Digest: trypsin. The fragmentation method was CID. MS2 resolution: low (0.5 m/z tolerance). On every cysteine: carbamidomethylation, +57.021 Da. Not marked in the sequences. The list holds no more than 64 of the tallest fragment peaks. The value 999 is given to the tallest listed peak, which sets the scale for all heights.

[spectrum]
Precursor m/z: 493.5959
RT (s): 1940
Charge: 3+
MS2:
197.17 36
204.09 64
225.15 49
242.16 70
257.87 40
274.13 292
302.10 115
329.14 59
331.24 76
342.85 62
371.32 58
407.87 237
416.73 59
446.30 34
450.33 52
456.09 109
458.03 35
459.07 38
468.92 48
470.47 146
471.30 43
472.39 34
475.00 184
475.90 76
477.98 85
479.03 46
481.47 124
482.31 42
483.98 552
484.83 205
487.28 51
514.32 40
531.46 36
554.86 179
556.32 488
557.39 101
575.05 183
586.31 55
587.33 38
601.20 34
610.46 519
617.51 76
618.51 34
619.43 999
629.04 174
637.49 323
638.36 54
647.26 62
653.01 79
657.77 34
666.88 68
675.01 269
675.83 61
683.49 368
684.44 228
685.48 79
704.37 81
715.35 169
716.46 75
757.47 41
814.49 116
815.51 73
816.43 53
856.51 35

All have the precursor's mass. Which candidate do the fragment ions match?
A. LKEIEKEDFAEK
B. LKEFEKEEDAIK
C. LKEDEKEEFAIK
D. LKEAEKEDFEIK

Selected: B, LKEFEKEEDAIK. b and y ions matched to peaks: 7 for A, 14 for B, 10 for C and 8 for D.

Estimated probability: 99%
Matched peaks: 331.24 y3 +AIK; 446.30 y4 +D; 704.37 y6 +EE; 416.73 y7++ +K; 481.47 y8++ +E; 554.86 y9++ +F; 619.43 y10++ +E; 683.49 y11++ +K; 456.09 y11+++; 371.32 b3 +LKE; 647.26 b5 +FE; 575.05 b9++; 610.46 b10++ +A; 666.88 b11++ +I; 225.15 b2-NH3